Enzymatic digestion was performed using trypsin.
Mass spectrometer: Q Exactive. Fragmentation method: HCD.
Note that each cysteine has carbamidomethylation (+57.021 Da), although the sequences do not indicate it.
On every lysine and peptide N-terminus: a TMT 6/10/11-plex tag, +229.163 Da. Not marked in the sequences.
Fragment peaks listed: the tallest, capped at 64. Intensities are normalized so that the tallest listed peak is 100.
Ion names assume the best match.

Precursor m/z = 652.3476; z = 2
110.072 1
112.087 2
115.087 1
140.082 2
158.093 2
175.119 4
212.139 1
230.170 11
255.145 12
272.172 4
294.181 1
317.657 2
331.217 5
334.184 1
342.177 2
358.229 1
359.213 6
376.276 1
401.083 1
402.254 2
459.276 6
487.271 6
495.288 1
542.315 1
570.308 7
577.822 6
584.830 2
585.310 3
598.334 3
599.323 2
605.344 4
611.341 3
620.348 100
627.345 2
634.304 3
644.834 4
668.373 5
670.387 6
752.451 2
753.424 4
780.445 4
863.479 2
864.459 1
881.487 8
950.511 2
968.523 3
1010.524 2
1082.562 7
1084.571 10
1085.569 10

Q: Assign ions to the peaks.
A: 175.119 (y1 +R), 272.172 (y2 +P), 670.387 (y6), 359.213 (b1 +E), 487.271 (b2 +Q), 634.304 (b3 +M[Oxidation]), 158.093 (y1-NH3), 255.145 (y2-NH3), 342.177 (y3-NH3), 753.424 (y7-CH4SO), 881.487 (y8-CH4SO), 570.308 (b3-CH4SO), 780.445 (b5-CH4SO), 968.523 (b7-CH4SO), 331.217 (a1), 459.276 (a2), 620.348 (precursor-CH4SO^2), 112.087 (R-NH3 immonium), 230.170 (tag ion)

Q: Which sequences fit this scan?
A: EQM[Oxidation]PLTSPR [99%]

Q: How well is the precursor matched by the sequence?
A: The calculated m/z comes out at 652.3475, for an error of +0.1 ppm.

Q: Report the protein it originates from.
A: cGMP-specific 3',5'-cyclic phosphodiesterase (Pde5a, O54735), residues 90 to 98; the same sequence is also encoded elsewhere (other genes: 2).

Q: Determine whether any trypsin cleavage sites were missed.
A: No, none.